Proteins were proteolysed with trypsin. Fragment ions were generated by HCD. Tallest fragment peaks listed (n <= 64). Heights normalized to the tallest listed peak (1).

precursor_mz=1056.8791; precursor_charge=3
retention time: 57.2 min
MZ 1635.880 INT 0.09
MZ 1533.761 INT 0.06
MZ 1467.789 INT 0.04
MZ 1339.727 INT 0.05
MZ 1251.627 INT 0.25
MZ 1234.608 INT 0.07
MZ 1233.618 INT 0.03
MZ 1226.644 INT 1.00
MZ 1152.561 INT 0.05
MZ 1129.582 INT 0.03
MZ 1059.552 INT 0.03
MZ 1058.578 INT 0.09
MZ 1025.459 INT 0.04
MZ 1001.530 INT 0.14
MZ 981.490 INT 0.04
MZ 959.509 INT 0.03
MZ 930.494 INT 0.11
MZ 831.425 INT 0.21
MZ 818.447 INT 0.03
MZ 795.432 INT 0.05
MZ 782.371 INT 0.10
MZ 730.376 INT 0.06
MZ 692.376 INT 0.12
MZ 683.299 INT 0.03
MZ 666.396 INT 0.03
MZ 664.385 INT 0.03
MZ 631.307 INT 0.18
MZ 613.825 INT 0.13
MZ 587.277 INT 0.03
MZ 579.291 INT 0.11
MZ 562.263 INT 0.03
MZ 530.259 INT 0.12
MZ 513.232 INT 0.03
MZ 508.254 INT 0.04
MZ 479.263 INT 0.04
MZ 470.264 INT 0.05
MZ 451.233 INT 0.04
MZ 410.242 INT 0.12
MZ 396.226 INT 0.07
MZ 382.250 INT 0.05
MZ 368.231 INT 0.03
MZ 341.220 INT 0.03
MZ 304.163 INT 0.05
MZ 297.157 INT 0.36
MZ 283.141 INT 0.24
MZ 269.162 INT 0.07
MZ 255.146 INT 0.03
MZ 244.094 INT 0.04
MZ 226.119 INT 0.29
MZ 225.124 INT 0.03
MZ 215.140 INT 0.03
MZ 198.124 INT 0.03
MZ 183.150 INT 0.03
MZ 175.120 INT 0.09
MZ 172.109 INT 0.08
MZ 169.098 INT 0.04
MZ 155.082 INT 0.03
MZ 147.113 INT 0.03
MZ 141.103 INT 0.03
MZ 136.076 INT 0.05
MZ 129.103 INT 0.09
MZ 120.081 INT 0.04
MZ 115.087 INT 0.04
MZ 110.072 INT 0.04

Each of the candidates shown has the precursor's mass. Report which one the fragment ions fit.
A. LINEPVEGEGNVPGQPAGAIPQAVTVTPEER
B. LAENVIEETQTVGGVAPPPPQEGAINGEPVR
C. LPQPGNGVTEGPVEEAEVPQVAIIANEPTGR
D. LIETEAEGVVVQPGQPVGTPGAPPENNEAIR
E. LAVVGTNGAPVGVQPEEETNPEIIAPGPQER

It is A, LINEPVEGEGNVPGQPAGAIPQAVTVTPEER.

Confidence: 99%
Peak assignments:
141.103	int(PA-CO)
155.082	int(PG)
169.098	int(PA)
175.120	y1
198.124	int(QP-CO)
226.119	int(QP)
244.094	int(NE)
283.141	int(PGQ)
297.157	int(QPA)
304.163	y2
341.220	b3
396.226	int(PQAV)
410.242	int(AIPQ)
451.233	int(PGQPA)
470.264	b4
508.254	int(PGQPAG)
513.232	y4-NH3
530.259	y4
613.825	y11^2
631.307	y5
730.376	y6
795.432	b7
818.447	y16^2
831.425	y7
930.494	y8
959.509	y19^2
981.490	b9
1001.530	y9
1129.582	y10
1152.561	b11
1226.644	y11
1233.618	b12-H2O
1234.608	b12-NH3
1251.627	b12
1339.727	y12
1467.789	y14
1533.761	b15
1635.880	y16